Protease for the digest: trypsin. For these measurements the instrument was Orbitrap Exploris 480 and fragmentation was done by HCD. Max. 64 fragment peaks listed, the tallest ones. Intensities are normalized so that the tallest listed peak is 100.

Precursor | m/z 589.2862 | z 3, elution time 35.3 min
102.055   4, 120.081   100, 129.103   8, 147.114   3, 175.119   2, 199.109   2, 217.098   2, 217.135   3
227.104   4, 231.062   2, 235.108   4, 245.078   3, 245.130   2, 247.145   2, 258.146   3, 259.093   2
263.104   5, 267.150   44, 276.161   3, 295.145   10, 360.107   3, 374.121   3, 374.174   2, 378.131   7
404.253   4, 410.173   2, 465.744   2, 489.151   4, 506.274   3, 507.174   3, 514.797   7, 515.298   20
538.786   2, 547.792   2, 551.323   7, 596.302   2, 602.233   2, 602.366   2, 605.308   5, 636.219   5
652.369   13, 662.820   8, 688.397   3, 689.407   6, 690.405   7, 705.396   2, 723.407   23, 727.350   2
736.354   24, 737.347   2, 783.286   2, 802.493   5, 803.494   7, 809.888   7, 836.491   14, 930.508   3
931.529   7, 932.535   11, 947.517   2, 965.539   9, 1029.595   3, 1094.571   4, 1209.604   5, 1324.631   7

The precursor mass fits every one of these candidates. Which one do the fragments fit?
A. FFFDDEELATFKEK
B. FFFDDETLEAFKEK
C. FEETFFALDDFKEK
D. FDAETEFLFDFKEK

A, namely FFFDDEELATFKEK.

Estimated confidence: secure
Peak identities: imm E = 102.055; imm F = 120.081; y1-H2O = 129.103; y1 = 147.114; internal DD = 231.062; internal FD-CO = 235.108; internal DE = 245.078; y2-H2O = 258.146; internal EE = 259.093; internal FD = 263.104; a2 = 267.150; y4++ = 276.161; b2 = 295.145; internal DDE = 360.107; internal DEE = 374.121; internal FDD = 378.131; y3 = 404.253; internal FFD = 410.173; internal DDEE = 489.151; internal FDDE = 507.174; y9-H2O++ = 538.786; y9++ = 547.792; y4 = 551.323; y10-H2O++ = 596.302; y10++ = 605.308; y5 = 652.369; y11++ = 662.820; y6-H2O = 705.396; y6 = 723.407; y12-H2O++ = 727.350; y12++ = 736.354; y13++ = 809.888; y7 = 836.491; y8-H2O = 947.517; y8 = 965.539; y9 = 1094.571; y10 = 1209.604; y11 = 1324.631